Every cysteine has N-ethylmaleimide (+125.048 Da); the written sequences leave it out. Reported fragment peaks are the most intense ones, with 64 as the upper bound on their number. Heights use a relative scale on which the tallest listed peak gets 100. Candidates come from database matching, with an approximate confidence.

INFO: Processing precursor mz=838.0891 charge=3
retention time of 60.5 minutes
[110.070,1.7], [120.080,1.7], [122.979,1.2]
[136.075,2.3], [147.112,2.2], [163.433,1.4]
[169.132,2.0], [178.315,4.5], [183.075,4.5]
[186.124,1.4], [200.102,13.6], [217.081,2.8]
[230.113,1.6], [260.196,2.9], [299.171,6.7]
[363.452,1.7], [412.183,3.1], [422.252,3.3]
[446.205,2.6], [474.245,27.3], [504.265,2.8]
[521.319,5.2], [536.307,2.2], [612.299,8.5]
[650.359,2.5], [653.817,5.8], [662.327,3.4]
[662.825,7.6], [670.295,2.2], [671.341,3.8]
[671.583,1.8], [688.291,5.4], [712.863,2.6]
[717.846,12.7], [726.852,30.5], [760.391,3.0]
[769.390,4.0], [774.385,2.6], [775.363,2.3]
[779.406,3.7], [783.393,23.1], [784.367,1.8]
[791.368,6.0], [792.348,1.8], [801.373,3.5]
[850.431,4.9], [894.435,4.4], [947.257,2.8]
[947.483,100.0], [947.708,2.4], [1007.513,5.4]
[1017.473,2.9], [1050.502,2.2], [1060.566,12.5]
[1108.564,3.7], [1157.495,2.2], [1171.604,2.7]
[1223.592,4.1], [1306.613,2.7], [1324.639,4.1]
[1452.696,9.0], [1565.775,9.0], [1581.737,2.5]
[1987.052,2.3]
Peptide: GKHVVEEDLTDTQLPGEQFELK
Probability correct: 0.50
Also possible: GKHVVEEDLTDTQIPGEQFELK [0.50]
I/L variants: identical fragment masses.
Observed mass: 2511.245 Da
Peak assignments for the leading candidate:
- 110.07: imm(H)
- 120.08: imm(F)
- 147.11: y1
- 186.12: b2
- 217.08: int TD
- 230.11: int TQ
- 260.20: y2
- 412.18: int PGEQ
- 422.25: b4
- 474.25: y8++
- 504.27: b9++
- 521.32: b5
- 536.31: y4
- 612.30: b11++
- 650.36: b6
- 653.82: b12-H2O++
- 662.83: b12++
- 688.29: int PGEQFE
- 717.85: b13-H2O++
- 726.85: b13++
- 774.39: b14-H2O++
- 779.41: b7
- 783.39: b14++
- 850.43: y7
- 894.44: b8
- 947.48: y8
- 1007.51: b9
- 1060.57: y9
- 1108.56: b10
- 1171.60: y10-NH3
- 1223.59: b11
- 1324.64: b12
- 1452.70: b13
- 1565.78: b14

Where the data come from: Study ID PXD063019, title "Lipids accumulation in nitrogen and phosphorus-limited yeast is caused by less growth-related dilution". Species listed for the study: Yarrowia lipolytica and Rhodotorula toruloides. Sample conditions: strain: IFO0880; material: cells; method: label-free data-dependent acquisition, Orbitrap Fusion Lumos. Protease used: trypsin. Ion dissociation was performed by HCD.